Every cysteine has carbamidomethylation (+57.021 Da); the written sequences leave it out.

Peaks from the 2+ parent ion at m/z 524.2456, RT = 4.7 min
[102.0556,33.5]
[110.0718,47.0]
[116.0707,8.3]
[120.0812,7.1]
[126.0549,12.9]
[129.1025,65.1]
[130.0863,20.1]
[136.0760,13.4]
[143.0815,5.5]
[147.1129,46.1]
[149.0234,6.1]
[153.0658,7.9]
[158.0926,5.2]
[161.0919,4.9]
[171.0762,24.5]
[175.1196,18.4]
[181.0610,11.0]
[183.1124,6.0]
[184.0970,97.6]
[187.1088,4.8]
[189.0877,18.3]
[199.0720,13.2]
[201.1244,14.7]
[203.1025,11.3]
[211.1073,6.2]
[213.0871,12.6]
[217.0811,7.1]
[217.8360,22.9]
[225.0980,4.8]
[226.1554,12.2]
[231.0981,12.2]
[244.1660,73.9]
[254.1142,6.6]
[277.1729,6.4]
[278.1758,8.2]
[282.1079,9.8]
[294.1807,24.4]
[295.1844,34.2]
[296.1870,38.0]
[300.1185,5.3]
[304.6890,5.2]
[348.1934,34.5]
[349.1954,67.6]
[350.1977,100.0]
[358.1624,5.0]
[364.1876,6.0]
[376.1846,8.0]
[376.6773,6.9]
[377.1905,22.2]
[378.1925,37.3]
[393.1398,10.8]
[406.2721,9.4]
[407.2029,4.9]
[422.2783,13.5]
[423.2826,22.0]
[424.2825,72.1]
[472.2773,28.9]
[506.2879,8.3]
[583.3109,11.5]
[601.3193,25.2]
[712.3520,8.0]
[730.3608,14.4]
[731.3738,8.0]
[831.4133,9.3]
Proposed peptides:
- ESTEEK(succ)PK - 0.99
Elemental formula: C43H70N10O20; Theoretical neutral mass: 1046.4768 Da; Share of listed intensity explained: 30%; Bonds covered: 6 of 7; Species: Mus musculus; Precursor neutral mass: 1046.477 Da; Residues the ladder does not order: E1-S2
Annotation: 244.17 y2, 129.10 y1-H2O, 147.11 y1, 102.06 a1, 472.28 y3, 601.32 y4, 130.09 y1-NH3, 189.09 a2, 730.36 y5, 199.07 b2-H2O, 226.16 y2-H2O, 583.31 y4-H2O, 831.41 y6, 712.35 y5-H2O, 217.08 b2, 300.12 b3-H2O, 407.20 y6-H2O++

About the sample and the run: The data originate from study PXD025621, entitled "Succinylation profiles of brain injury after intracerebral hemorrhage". Species of origin: Mus musculus. Brain tissue lysed in urea buffer with nicotinamide and trichostatin A, trypsin-digested, succinyllysine peptides enriched with antibody beads, C18 ZipTip desalting; EASY-nLC 1200 reverse-phase gradient, Q Exactive HF(-X) data-dependent HCD, label-free quantification. Sample details: strain: C57BL/6; material: brain tissue; treatment: sham (saline injection); time: 3 days after surgery; extract: succinyllysine-enriched peptides. Proteins were digested with trypsin. Fragment spectra were generated by HCD and measured on Q Exactive HF.